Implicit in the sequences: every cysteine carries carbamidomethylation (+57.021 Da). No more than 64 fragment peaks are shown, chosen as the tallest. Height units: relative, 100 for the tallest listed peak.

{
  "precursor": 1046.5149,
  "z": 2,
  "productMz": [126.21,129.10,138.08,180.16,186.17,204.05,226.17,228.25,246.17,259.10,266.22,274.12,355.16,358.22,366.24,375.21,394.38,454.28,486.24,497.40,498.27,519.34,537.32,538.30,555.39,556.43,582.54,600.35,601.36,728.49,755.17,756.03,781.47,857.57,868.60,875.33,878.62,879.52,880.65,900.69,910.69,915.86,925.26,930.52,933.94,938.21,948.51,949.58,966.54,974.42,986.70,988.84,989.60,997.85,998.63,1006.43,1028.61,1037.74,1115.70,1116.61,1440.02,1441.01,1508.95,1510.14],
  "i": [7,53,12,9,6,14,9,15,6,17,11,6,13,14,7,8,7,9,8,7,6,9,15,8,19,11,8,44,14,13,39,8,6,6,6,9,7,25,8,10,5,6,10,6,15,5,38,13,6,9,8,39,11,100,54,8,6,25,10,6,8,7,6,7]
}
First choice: EEVKS[Phospho]PVKEEEKPQEVK
ID confidence: 99%
Modifications: phosphorylation on S5
Formula: C87H147N22O35P
Calculated monoisotopic mass: 2091.0137 Da
Precursor error: +0.7 ppm
Matched intensity: 49%
Protein match: Neurofilament heavy polypeptide (NEFH, P12036)
Observed mass: 2091.015 Da
Order not fixed by the main ion series: K4-K8, P13-Q14, V16-K17
Peak annotations: 129.10 (y1-H2O), 228.25 (y2-H2O), 246.17 (y2), 259.10 (b2), 358.22 (b3), 375.21 (y3), 555.39 (b5-H3PO4), 600.35 (y5), 601.36 (y5 M+1), 728.49 (y6), 755.17 (y13-H3PO4++), 857.57 (y7), 875.33 (b15-H3PO4++), 879.52 (b8-H3PO4), 880.65 (b8-H3PO4 M+1), 986.70 (y8), 997.85 (parent-H3PO4++), 1037.74 (parent-H2O++), 1115.70 (y9), 1116.61 (y9 M+1), 1508.95 (y13-H3PO4), 1510.14 (y13-H3PO4 M+1)

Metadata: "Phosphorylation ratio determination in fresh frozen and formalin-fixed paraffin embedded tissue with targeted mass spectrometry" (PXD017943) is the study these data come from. Organism of origin: Homo sapiens. Recorded for this sample: material: fresh frozen brain tissue; clinical group: normal brain. Instrument of acquisition: Orbitrap Fusion Lumos. MS2 resolution: low (0.5 m/z tolerance).